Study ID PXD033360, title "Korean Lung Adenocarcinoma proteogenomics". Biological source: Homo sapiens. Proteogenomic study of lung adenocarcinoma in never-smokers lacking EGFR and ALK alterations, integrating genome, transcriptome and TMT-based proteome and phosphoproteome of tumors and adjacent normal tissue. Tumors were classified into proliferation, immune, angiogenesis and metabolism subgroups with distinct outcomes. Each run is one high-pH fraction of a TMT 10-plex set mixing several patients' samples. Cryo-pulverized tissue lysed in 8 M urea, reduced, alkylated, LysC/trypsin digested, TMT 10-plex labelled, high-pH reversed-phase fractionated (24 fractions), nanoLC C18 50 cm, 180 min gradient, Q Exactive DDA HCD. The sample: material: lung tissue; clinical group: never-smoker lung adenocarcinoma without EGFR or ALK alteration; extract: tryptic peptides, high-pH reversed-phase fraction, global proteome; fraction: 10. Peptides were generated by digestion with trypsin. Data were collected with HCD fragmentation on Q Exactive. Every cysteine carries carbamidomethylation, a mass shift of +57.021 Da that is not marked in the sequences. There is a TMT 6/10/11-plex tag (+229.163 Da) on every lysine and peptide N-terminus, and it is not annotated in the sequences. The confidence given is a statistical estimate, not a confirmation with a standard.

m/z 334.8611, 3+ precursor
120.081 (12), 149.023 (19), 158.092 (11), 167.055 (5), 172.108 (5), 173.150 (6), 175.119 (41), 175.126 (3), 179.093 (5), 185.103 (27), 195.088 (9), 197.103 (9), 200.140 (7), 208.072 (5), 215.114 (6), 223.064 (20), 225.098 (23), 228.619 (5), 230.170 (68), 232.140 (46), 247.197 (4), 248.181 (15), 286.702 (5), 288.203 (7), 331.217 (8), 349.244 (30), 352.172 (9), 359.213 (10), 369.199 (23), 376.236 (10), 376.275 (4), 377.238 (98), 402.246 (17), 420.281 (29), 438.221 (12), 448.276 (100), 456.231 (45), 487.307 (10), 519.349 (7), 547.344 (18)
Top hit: AFVSHGR
ID confidence: 0.70
Precursor neutral mass: 1001.561 Da
Annotation:
120.081 12 F immonium
149.023 19 ?
158.092 11 y1-NH3
167.055 5 ?
172.108 5 ?
173.150 6 ?
175.119 41 y1
175.126 3 ?
179.093 5 ?
185.103 27 y3²⁺
195.088 9 internal HG
197.103 9 internal SH-CO
200.140 7 ?
208.072 5 ?
215.114 6 y2-NH3
223.064 20 ?
225.098 23 internal SH
228.619 5 y4²⁺
230.170 68 whole tag
232.140 46 y2
247.197 4 ?
248.181 15 ?
286.702 5 ?
288.203 7 ?
331.217 8 ?
349.244 30 ?
352.172 9 y3-NH3
359.213 10 ?
369.199 23 y3
376.236 10 ?
376.275 4 ?
377.238 98 ?
402.246 17 ?
420.281 29 a2
438.221 12 y4-H2O
448.276 100 b2
456.231 45 y4
487.307 10 ?
519.349 7 a3
547.344 18 b3